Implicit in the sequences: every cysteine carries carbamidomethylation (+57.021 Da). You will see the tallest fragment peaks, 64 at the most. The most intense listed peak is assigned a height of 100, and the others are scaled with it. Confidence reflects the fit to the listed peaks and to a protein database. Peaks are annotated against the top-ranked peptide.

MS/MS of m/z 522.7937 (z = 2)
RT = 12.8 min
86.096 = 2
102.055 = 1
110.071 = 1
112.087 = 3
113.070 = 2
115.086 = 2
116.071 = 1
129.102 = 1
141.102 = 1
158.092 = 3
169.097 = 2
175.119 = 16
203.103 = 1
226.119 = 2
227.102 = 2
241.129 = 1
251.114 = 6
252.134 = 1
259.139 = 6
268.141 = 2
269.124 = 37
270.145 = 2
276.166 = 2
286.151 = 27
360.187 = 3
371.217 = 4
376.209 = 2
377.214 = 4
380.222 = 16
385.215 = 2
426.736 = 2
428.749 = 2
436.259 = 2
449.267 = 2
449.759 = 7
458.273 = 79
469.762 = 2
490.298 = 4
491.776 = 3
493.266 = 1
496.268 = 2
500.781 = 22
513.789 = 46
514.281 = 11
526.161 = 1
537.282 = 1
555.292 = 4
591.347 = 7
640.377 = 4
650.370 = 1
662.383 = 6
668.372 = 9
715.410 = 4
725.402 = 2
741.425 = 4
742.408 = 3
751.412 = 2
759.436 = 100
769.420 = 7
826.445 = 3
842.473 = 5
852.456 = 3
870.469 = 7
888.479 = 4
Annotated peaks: [(175.119, "y1"), (276.166, "y2"), (377.214, "y3"), (490.298, "y4"), (591.347, "y5"), (662.383, "y6"), (759.436, "y7"), (380.222, "y7^2+"), (458.273, "y8^2+"), (286.151, "b2"), (555.292, "b5"), (668.372, "b6"), (769.420, "b7"), (385.215, "b7^2+"), (870.469, "b8"), (158.092, "y1-17"), (259.139, "y2-17"), (360.187, "y3-17"), (741.425, "y7-18"), (742.408, "y7-17"), (371.217, "y7-18^2+"), (449.267, "y8-18^2+"), (449.759, "y8-17^2+"), (268.141, "b2-18"), (269.124, "b2-17"), (537.282, "b5-18"), (751.412, "b7-18"), (376.209, "b7-18^2+"), (852.456, "b8-18"), (426.736, "b8-18^2+"), (102.055, "a1"), (640.377, "a6"), (842.473, "a8"), (513.789, "parent-18^2+"), (514.281, "parent-17^2+"), (141.102, "internal PA-28"), (169.097, "internal PA"), (203.103, "internal TT"), (252.134, "internal PAT-18"), (270.145, "internal PAT"), (86.096, "immonium L/I"), (112.087, "immonium R-17")]
Interpretation: ERPATITTR
ID confidence: high
Not ruled out: none
Modifications: none; Formula: C43H77N15O15; Precursor mass error: +0.5 ppm; Matched intensity: 87%; From protein: Rhoptry neck protein RON8 (RON8, S8F1T4); Organism: Toxoplasma gondii; Neutral mass: 1043.573 Da; Order not shown by the fragments: none

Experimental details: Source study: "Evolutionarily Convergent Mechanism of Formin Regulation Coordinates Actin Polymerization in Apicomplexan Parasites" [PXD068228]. The sample originates from Toxoplasma gondii ME49. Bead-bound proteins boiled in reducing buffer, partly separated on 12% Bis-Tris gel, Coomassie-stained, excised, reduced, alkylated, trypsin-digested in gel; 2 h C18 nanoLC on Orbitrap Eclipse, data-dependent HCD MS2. Sample details: strain: ME49; extract: in-gel tryptic digest. Digested with trypsin. Source instrument: Orbitrap Eclipse.